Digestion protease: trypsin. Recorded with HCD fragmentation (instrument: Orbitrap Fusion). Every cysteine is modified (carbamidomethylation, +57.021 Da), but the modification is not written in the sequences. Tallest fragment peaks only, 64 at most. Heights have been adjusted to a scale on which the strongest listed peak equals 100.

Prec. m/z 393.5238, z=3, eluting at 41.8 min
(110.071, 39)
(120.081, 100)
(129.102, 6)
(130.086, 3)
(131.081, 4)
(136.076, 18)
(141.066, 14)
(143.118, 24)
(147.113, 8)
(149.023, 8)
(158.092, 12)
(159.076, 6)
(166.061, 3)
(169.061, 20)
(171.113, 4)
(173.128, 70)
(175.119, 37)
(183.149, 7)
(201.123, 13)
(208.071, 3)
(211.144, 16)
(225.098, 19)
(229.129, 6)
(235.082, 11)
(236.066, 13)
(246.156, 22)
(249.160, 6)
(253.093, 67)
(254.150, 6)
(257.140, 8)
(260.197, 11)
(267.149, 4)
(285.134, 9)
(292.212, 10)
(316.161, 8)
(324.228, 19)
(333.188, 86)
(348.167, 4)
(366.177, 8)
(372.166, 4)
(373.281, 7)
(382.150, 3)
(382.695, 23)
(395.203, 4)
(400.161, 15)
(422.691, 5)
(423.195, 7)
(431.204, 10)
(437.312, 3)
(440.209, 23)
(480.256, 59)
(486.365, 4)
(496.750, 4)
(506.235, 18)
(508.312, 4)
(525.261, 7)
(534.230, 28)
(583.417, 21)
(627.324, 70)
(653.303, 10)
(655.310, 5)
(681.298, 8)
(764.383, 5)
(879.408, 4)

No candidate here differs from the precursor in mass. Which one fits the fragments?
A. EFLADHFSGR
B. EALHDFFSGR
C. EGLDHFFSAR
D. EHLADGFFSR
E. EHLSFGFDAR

C

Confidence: confident, 99%
What each peak is:
| m/z | ion |
|---|---|
| 110.071 | imm H |
| 120.081 | imm F |
| 143.118 | int. GL-CO |
| 158.092 | y1-NH3 |
| 159.076 | a2 |
| 169.061 | b2-H2O |
| 171.113 | int. GL |
| 175.119 | y1 |
| 225.098 | int. DH-CO |
| 229.129 | y2-NH3 |
| 246.156 | y2 |
| 253.093 | int. DH |
| 257.140 | int. HF-CO |
| 285.134 | int. HF |
| 316.161 | y3-NH3 |
| 333.188 | y3 |
| 366.177 | int. LDH |
| 382.695 | y6 2+ |
| 400.161 | int. DHF |
| 423.195 | int. GLDH |
| 431.204 | y7-H2O 2+ |
| 440.209 | y7 2+ |
| 480.256 | y4 |
| 496.750 | y8 2+ |
| 525.261 | y9 2+ |
| 534.230 | b5-H2O |
| 627.324 | y5 |
| 681.298 | b6-H2O |
| 764.383 | y6 |
| 879.408 | y7 |